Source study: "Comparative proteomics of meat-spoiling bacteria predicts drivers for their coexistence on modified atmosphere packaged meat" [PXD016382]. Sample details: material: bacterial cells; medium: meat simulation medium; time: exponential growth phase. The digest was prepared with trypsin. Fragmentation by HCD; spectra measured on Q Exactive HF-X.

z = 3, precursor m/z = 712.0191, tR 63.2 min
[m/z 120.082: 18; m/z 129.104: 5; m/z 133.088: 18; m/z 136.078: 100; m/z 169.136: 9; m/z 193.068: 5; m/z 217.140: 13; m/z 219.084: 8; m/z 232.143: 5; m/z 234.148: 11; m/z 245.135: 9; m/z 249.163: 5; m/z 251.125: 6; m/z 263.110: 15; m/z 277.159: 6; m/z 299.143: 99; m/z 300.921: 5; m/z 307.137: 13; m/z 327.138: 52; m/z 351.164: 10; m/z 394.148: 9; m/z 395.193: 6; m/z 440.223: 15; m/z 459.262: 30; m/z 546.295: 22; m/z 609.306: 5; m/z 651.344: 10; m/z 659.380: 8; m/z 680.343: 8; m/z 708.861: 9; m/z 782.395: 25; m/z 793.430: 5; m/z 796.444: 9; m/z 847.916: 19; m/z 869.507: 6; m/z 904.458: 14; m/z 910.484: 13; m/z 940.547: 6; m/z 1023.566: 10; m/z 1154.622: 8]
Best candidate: YYLMFDFMLNHISPQSK
ID confidence: secure
Marked peaks:
234.148: y_2
459.262: y_4
546.295: y_5
659.380: y_6
796.444: y_7
910.484: y_8
1023.566: y_9
1154.622: y_10
651.344: y_11++
708.861: y_12++
782.395: y_13++
847.916: y_14++
904.458: y_15++
327.138: b_2
440.223: b_3
129.104: y_1-H2O
299.143: a_2
217.140: LM-CO internal
245.135: LM internal
249.163: YL-CO internal
277.159: YL internal
394.148: MFD internal
120.082: immonium F
136.078: immonium Y